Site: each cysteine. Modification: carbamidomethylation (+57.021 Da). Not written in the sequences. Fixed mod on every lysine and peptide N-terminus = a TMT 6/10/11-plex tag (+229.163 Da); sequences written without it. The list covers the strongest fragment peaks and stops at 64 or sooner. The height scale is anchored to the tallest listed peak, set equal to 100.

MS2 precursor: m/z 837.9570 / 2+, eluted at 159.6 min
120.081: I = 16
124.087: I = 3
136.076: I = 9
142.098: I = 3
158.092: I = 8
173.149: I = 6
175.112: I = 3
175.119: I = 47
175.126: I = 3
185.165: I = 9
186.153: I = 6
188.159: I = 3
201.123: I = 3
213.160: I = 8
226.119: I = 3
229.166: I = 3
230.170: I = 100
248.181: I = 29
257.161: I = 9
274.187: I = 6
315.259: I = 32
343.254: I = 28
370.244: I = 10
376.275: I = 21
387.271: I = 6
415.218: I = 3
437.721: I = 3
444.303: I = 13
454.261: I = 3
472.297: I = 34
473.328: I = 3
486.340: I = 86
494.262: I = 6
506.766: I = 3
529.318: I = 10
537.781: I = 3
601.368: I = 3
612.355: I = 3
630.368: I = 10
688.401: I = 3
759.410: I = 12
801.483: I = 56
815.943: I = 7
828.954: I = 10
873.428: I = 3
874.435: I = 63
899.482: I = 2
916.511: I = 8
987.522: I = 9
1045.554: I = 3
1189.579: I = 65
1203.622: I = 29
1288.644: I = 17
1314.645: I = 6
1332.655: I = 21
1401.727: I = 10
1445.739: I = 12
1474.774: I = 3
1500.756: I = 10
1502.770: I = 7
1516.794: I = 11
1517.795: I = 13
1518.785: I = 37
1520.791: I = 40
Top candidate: LEGTEDLSDVLVR
Conf.: high, 99%
Monoisotopic mass: 1673.9039 Da
Precursor mass error: -2.6 ppm
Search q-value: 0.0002
From protein: Condensin complex subunit 2 (NCAPH, Q15003)
Taxon: Homo sapiens
Order not shown by the fragments: none
What each peak is:
y1-NH3: 158.092
y1: 175.119
internal VL-CO: 185.165
internal LS: 201.123
internal VL: 213.160
intact tag: 230.170
y2-NH3: 257.161
y2: 274.187
a1: 315.259
b1: 343.254
y3-NH3: 370.244
y3: 387.271
internal LSDV: 415.218
a2: 444.303
b2: 472.297
y4: 486.340
b3: 529.318
y5: 601.368
b4-H2O: 612.355
b4: 630.368
y6: 688.401
b5: 759.410
y7: 801.483
parent-H2O(2+): 828.954
b6: 874.435
y8-NH3: 899.482
y8: 916.511
b7: 987.522
y9: 1045.554
b9: 1189.579
y11: 1203.622
b10: 1288.644
y12-H2O: 1314.645
y12: 1332.655
b11: 1401.727

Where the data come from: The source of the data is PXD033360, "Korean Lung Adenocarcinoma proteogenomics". The sample analysed here came from Homo sapiens. Recorded for this sample: material: lung tissue; clinical group: never-smoker lung adenocarcinoma without EGFR or ALK alteration; extract: tryptic peptides, high-pH reversed-phase fraction, global proteome; fraction: 24. Digested with trypsin. Acquired on Q Exactive with HCD.